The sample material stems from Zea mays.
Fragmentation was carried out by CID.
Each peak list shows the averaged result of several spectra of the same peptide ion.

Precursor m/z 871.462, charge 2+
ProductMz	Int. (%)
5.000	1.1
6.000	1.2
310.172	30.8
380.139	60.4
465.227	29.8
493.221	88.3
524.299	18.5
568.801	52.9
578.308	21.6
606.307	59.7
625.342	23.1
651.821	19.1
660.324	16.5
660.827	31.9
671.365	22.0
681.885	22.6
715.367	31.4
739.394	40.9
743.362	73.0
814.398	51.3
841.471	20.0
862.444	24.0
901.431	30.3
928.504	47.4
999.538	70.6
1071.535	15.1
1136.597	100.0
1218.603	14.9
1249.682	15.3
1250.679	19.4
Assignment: TYDLIHASGLFTLYK (confidence 99%)
Mods: none | Theoretical neutral mass: 1740.9087 Da | Bond coverage: 11 of 14
Identified fragments: 1136.597 [y10], 493.221 [b4], 743.362 [b6], 999.538 [y9], 380.139 [b3], 606.307 [b5], 568.801 [y10^2], 814.398 [b7], 928.504 [y8], 739.394 [y13^2], 715.367 [a6], 310.172 [y2], 901.431 [b8], 465.227 [a4], 862.444 [prec-H2O^2], 625.342 [y11^2], 681.885 [y12^2], 671.365 [y5], 578.308 [a5], 841.471 [y7], 1250.679 [y11 iso1], 524.299 [y4], 660.324 [b12^2], 1249.682 [y11], 1071.535 [b10], 1218.603 [b11]